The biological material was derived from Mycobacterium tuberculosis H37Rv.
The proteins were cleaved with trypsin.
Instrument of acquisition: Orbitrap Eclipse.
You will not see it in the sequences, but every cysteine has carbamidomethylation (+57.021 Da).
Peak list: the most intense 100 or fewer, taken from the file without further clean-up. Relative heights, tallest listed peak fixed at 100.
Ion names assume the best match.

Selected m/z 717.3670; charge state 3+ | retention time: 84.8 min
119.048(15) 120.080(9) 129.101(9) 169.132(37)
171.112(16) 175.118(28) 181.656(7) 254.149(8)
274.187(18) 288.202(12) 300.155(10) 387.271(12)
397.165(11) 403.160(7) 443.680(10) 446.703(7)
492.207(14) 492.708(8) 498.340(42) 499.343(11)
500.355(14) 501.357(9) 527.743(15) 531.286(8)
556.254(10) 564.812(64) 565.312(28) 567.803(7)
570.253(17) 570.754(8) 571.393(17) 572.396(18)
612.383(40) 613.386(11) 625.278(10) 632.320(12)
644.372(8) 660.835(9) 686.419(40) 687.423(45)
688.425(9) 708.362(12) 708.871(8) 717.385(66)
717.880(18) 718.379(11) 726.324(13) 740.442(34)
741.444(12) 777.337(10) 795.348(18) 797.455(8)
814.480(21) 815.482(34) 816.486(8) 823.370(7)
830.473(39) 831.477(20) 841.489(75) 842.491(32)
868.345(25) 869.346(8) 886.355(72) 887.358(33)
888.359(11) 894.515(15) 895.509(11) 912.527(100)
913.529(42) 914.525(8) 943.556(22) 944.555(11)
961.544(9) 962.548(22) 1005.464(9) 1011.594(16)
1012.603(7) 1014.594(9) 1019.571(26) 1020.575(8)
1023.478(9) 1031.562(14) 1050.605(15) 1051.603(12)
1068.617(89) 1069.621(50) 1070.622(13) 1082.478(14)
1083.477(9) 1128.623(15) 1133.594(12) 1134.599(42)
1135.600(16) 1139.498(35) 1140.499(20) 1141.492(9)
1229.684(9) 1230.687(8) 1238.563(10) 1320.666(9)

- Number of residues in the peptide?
  The peptide is 19 residues long.

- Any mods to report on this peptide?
  No, there is none to report.

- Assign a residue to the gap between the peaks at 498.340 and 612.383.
  The step is 114.043; asparagine (N) has residue mass 114.043 and matches it.

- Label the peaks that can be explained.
  y1	175.118
y2	288.202
y4	498.340
y5	612.383
y6	740.442
y7	841.489
y8	912.527
y9	1011.594
y10	1068.617
b3	397.165
b5	625.278
b6	726.324
b7	886.355
b7++	443.680
b8++	492.207
b9	1082.478
b10	1139.498
b10++	570.253
b11	1238.563
y8-H2O	894.515
y10-H2O	1050.605
b7-H2O	868.345
int(VA)	171.112
int(PVG)	254.149
b8++ isotope	492.708
y4 isotope	499.343
b10++ isotope	570.754
y5 isotope	613.386
y6 isotope	741.444
y7 isotope	842.491
b7-H2O isotope	869.346
b7 isotope	887.358
b7 2nd isotope	888.359
y8 isotope	913.529
y8 2nd isotope	914.525
y9 isotope	1012.603
y10-H2O isotope	1051.603
y10 isotope	1069.621
y10 2nd isotope	1070.622
b9 isotope	1083.477
b10 isotope	1140.499

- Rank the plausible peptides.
  1. VCHLDTCPVGVATQNPLLR (high, 99%)
Further peaks fit a co-eluting peptide: GM(+15.99)TNAISVLAVADR (2+, m/z 717.37): y5 531.286, y6 644.372, y8 830.473, y9 943.556, y10 1014.594, y12 1229.684